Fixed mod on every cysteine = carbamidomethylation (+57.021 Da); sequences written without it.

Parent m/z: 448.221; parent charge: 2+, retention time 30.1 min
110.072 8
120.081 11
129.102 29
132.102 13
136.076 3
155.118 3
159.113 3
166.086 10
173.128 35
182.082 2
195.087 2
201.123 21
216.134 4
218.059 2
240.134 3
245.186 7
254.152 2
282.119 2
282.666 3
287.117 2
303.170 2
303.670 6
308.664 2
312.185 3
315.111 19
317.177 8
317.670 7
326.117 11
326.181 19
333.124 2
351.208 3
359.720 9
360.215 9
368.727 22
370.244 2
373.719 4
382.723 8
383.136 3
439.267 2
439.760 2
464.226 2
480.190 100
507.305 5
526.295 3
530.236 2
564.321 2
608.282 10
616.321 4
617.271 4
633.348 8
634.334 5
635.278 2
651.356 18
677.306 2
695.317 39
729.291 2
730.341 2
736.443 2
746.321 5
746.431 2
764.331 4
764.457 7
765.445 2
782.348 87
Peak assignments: 166.086 [y1], 326.117 [y2], 383.136 [y3], 480.190 [y4], 608.282 [y5], 695.317 [y6], 782.348 [y7], 201.123 [b2], 677.306 [y6-H2O], 764.331 [y7-H2O], 173.128 [a2], 216.134 [int(SK)], 218.059 [int(GC)], 315.111 [int(PGC)], 120.081 [immonium F]
ID: ISSKPGCF
Assignment confidence: 0.99
PTMs: only the fixed ones
Elemental formula: C39H62N10O12S
Calculated monoisotopic mass: 894.4269 Da
Backbone bonds with an ion: 7 of 7
Source protein: Trifunctional enzyme subunit alpha, mitochondrial (HADHA, P40939)
Location: 91-98
Organism: Homo sapiens
Neutral mass: 894.427 Da
Looks chimeric with: KLQHGSIL, charge 2, m/z 448.27; its peaks: 132.102 [y1], 245.186 [y2], 370.244 [b3], 507.305 [b4], 526.295 [y5], 564.321 [b5], 651.356 [b6]

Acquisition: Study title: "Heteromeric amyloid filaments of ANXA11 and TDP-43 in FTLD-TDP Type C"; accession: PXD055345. The specimen is from Homo sapiens. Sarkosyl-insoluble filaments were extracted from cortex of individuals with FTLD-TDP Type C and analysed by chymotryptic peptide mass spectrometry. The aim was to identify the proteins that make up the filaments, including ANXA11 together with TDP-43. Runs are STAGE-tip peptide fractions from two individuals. Experimental condition: material: prefrontal cortex, sarkosyl-insoluble filament extract; clinical group: FTLD-TDP type C; extract: sarkosyl-insoluble, chymotrypsin digest; fraction: 3. The peptides result from digestion with chymotrypsin. The measurements used Q Exactive Plus as the mass spectrometer and HCD for fragmentation.